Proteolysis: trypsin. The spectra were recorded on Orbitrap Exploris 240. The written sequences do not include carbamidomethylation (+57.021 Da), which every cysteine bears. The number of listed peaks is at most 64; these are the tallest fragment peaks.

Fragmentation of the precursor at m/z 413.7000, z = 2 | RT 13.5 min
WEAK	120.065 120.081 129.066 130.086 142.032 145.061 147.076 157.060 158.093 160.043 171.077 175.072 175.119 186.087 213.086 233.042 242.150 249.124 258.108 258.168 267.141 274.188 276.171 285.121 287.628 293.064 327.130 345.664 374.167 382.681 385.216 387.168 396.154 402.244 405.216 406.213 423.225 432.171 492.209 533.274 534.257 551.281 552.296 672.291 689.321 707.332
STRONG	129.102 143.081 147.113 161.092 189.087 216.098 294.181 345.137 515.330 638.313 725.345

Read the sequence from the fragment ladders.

The 2+ precursor ion, m/z 413.7000, has neutral mass 825.385 Da.

y ladder, starting at 19.018 for water plus a proton, read from the C-terminus:
y1 147.113: +128.095 = K
y2 294.181: +147.068 = F
y3 423.225: +129.044 = E
y4 551.281: +128.056 = Q
y5 638.313: +87.032 = S
y6 725.345: +87.032 = S
How far from the last y ion to MH+? 101.05 = T

The assignment is TSSQEFK, and calculation gives its mass as 825.387 Da.

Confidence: very high
Fragment matches:
147.113: y_1
294.181: y_2
423.225: y_3
551.281: y_4
638.313: y_5
725.345: y_6
189.087: b_2
129.102: y_1-H2O
130.086: y_1-NH3
276.171: y_2-H2O
405.216: y_3-H2O
533.274: y_4-H2O
534.257: y_4-NH3
267.141: y_4-H2O^2+
707.332: y_6-H2O
171.077: b_2-H2O
258.108: b_3-H2O
161.092: a_2
147.076: internal-SS-CO
157.060: internal-SS-H2O
175.072: internal-SS
216.098: internal-SQ
432.171: internal-SSQE
492.209: internal-SQEF
120.081: imm F